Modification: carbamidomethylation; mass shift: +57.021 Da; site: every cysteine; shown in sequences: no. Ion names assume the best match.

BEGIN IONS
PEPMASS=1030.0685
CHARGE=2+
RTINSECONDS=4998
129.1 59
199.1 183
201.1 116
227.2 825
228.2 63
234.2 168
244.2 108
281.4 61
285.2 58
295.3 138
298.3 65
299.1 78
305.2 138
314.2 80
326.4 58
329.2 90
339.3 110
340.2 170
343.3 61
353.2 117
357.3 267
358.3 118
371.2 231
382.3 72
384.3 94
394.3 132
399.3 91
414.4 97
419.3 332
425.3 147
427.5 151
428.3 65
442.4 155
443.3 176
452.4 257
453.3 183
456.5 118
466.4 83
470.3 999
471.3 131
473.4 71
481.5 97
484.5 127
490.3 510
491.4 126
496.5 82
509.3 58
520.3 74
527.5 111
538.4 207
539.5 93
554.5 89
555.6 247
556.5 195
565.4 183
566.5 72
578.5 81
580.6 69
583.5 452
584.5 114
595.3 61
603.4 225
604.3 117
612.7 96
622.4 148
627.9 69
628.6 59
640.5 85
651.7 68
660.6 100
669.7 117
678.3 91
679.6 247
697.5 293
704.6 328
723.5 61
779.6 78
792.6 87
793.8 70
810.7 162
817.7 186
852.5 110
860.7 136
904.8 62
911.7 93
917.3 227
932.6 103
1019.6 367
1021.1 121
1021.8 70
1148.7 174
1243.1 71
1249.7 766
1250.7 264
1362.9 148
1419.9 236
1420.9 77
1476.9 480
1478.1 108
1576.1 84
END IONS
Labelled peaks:
129.1 y1-18
227.2 b2
234.2 y2
305.2 y3
340.2 b3
419.3 y4
427.5 b4
466.4 b5-18
473.4 y5-17
484.5 b5
490.3 y5
491.4 y5 M+1
555.6 a6
565.4 b6-18
566.5 b6-18 M+1
583.5 b6
584.5 b6 M+1
603.4 y6
604.3 y6 M+1
622.4 b7-18
640.5 b7
679.6 b8-18
697.5 b8
704.6 y7
779.6 y16-18^2
792.6 b9-18
810.7 b9
817.7 y8
860.7 y18^2
911.7 b10
917.3 y19^2
932.6 y9
1019.6 y10
1021.1 p-18^2
1148.7 y11
1249.7 y12
1250.7 y12 M+1
1362.9 y13
1419.9 y14
1420.9 y14 M+1
1476.9 y15
1478.1 y15 M+1
Assignment: ILLSGVGGITESDITLANASK (confidence 0.99)
Modified residues: none
Chemical formula: C89H155N23O32
Calculated monoisotopic mass: 2058.1208 Da
Matched intensity: 56%
Bonds covered: 18 of 20
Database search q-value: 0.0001
From protein: Translation initiation factor IF-2 (infB, A0A2N9AQR3)
Position in protein: 820-840
Protein's organism: Methylorubrum extorquens
Order not shown by the fragments: S20-K21

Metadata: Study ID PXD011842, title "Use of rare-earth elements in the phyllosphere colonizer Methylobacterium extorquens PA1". The sample is from Methylorubrum extorquens PA1. Experimental condition: strain: PA1; material: bacterial cells. Digestion of the proteins employed trypsin. Fragment spectra were generated by HCD and measured on Orbitrap Fusion. MS2 resolution: low (0.5 m/z tolerance).